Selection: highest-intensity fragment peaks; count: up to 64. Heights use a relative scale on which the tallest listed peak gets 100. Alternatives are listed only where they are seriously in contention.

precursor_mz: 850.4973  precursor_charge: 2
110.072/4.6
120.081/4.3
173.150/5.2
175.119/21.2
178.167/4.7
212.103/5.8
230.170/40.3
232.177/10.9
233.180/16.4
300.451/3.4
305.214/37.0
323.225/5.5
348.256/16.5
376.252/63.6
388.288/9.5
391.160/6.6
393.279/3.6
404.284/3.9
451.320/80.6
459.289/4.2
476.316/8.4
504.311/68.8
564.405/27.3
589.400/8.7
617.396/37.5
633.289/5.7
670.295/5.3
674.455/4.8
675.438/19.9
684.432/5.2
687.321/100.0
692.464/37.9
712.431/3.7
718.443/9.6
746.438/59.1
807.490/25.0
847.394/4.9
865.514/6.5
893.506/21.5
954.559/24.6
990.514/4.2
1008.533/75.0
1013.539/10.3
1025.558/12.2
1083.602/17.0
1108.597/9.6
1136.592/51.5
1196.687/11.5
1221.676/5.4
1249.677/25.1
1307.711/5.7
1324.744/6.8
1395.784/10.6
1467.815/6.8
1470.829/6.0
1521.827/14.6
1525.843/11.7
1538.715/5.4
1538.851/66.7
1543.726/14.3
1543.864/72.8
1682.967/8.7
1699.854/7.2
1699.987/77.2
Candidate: (+304.21)-AQLEFN(+0.98)QIK(+304.21)
Chance of being right: 0.99
Calculated mass: 1698.9802 Da
Error: -0.1 ppm
Explained intensity: 63%
Bond coverage: 8 of 8
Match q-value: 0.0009
Precursor neutral mass: 1698.980 Da
Residues whose order the peaks leave open: none
Assigned peaks:
110.072/4.6 (?)
120.081/4.3 (imm. F)
173.150/5.2 (?)
175.119/21.2 (?)
178.167/4.7 (?)
212.103/5.8 (?)
230.170/40.3 (?)
232.177/10.9 (?)
233.180/16.4 (?)
300.451/3.4 (?)
305.214/37.0 (whole tag)
323.225/5.5 (?)
348.256/16.5 (a1)
376.252/63.6 (b1)
388.288/9.5 (?)
391.160/6.6 (internal FN(+0.98)Q)
393.279/3.6 (?)
404.284/3.9 (?)
451.320/80.6 (y1)
459.289/4.2 (?)
476.316/8.4 (a2)
504.311/68.8 (b2)
564.405/27.3 (y2)
589.400/8.7 (a3)
617.396/37.5 (b3)
633.289/5.7 (?)
670.295/5.3 (?)
674.455/4.8 (y3-H2O)
675.438/19.9 (y3-NH3)
684.432/5.2 (?)
687.321/100.0 (?)
692.464/37.9 (y3)
712.431/3.7 (?)
718.443/9.6 (a4)
746.438/59.1 (b4)
807.490/25.0 (y4)
847.394/4.9 (?)
865.514/6.5 (a5)
893.506/21.5 (b5)
954.559/24.6 (y5)
990.514/4.2 (b6-H2O)
1008.533/75.0 (b6)
1013.539/10.3 (?)
1025.558/12.2 (?)
1083.602/17.0 (y6)
1108.597/9.6 (a7)
1136.592/51.5 (b7)
1196.687/11.5 (y7)
1221.676/5.4 (a8)
1249.677/25.1 (b8)
1307.711/5.7 (y8-NH3)
1324.744/6.8 (y8)
1395.784/10.6 (?)
1467.815/6.8 (?)
1470.829/6.0 (?)
1521.827/14.6 (?)
1525.843/11.7 (?)
1538.715/5.4 (?)
1538.851/66.7 (?)
1543.726/14.3 (?)
1543.864/72.8 (?)
1682.967/8.7 (?)
1699.854/7.2 (?)
1699.987/77.2 (p)

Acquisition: Taxonomy: Homo sapiens. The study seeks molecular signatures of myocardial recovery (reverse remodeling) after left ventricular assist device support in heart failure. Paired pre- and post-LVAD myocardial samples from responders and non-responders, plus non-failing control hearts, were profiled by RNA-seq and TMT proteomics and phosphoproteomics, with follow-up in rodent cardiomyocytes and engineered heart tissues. The protein sample was treated with trypsin for digestion. What were the spectra measured on? Q Exactive HF-X. Processing: isotope clusters collapsed and converted to charge 1; other peaks left as measured.